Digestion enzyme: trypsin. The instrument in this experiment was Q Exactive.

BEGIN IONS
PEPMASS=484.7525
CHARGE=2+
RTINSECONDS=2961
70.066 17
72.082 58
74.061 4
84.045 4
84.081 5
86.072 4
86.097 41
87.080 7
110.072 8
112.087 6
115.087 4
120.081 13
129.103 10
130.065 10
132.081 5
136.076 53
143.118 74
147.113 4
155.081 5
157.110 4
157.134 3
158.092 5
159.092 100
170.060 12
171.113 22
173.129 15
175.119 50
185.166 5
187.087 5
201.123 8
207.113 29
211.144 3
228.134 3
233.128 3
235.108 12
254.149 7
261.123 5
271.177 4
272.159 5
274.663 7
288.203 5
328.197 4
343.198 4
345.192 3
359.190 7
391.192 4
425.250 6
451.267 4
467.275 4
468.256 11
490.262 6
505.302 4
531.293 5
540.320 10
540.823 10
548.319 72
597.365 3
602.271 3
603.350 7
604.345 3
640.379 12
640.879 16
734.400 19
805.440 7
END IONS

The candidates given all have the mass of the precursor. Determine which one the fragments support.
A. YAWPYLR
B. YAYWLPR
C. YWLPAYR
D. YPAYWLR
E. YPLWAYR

Option A. b and y ions with a match: 8 for A, 4 for B, 2 for C, 4 for D and 3 for E.

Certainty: very strong
Explained peaks: 175.119 y1, 288.203 y2, 451.267 y3, 548.319 y4, 274.663 y4++, 734.400 y5, 805.440 y6, 235.108 b2, 157.110 y1-H2O, 158.092 y1-NH3, 271.177 y2-NH3, 531.293 y4-NH3, 359.190 y5-NH3++, 207.113 a2, 233.128 int(PY-CO), 261.123 int(PY), 70.066 imm. P, 86.097 imm. L/I, 112.087 imm. R-NH3, 136.076 imm. Y, 159.092 imm. W